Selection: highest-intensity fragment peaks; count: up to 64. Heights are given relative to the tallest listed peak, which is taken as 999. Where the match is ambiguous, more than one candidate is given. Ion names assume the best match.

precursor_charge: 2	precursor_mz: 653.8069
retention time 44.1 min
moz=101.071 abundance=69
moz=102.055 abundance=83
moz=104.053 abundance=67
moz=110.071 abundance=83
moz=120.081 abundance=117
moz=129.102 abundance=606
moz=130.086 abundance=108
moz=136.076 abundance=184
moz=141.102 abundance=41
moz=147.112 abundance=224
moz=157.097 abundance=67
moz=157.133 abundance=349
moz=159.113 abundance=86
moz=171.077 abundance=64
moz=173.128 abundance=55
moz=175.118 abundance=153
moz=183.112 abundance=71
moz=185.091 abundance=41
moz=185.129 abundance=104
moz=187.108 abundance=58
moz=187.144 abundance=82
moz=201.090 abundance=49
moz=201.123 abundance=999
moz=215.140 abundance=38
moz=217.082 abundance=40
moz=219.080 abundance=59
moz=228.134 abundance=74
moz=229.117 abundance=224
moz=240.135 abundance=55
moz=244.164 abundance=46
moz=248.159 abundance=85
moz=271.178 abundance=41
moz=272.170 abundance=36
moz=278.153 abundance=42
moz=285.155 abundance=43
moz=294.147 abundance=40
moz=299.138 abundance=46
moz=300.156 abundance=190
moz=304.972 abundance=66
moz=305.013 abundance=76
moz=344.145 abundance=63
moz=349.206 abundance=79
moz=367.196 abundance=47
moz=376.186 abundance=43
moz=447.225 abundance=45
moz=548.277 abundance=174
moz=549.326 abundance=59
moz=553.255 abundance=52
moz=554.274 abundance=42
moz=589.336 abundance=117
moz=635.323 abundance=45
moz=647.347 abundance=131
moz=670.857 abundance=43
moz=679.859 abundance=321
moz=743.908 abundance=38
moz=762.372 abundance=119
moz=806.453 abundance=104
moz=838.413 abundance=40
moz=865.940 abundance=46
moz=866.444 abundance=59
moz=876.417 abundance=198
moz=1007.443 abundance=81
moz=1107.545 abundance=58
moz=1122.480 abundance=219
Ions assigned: y1 +R at 175.12, y4 +ANS at 447.23, y5 +T at 548.28, y6 +V at 647.35, y7 +D at 762.37, y8 +N at 876.42, y9 +M at 1007.44, y10 +D at 1122.48, b2 +AI at 185.13, b3 +D at 300.16, a2 at 157.13, immonium M at 104.05
Ranking:
1. AIDMNDVTANSR - 99%
Calculated monoisotopic mass: 1305.5983 Da
Mass error: +0.7 ppm
Cleavages seen: 8 of 11
Measured neutral mass: 1305.599 Da
Stretches of unproven order: A1-I2, A9-S11

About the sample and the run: Proteolytic enzyme: trypsin. Mass spectrometer: Q Exactive HF-X. Fragmentation method: HCD.